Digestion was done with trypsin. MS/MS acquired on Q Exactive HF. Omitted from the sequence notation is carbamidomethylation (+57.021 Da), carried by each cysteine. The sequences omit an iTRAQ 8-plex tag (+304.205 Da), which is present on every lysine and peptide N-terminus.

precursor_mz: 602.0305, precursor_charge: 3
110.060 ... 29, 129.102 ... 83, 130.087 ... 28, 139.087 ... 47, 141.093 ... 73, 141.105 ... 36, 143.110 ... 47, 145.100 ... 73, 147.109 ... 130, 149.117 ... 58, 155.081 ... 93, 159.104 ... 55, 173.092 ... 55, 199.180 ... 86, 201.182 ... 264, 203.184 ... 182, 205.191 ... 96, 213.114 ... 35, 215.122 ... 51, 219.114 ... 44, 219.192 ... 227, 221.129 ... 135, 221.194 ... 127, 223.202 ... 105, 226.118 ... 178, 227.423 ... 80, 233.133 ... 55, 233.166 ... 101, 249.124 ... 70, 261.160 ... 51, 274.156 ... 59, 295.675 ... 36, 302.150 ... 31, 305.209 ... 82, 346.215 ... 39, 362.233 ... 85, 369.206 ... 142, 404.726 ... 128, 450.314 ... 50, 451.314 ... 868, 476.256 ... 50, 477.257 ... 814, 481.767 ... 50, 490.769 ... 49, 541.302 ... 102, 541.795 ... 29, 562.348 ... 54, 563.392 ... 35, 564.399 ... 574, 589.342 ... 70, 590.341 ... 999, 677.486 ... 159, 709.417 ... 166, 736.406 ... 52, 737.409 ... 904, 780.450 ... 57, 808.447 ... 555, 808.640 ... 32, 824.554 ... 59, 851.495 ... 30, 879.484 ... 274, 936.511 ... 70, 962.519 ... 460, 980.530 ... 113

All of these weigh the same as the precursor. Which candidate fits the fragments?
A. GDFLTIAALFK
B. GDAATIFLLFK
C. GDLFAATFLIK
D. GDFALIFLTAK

Answer: C (GDLFAATFLIK). The matched b and y ions number 4 for A, 5 for B, 11 for C and 4 for D.

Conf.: 99%
Peak annotations: 451.314 [y1]; 564.399 [y2]; 677.486 [y3]; 824.554 [y4]; 362.233 [b1]; 477.257 [b2]; 590.341 [b3]; 737.409 [b4]; 808.447 [b5]; 879.484 [b6]; 980.530 [b7]; 962.519 [b7-H2O]; 562.348 [a3]; 709.417 [a4]; 780.450 [a5]; 155.081 [internal AT-H2O]; 173.092 [internal AT]; 219.114 [internal FA]; 221.129 [internal TF-CO]; 233.166 [internal LF-CO]; 249.124 [internal TF]; 261.160 [internal LF]; 305.209 [cleaved tag]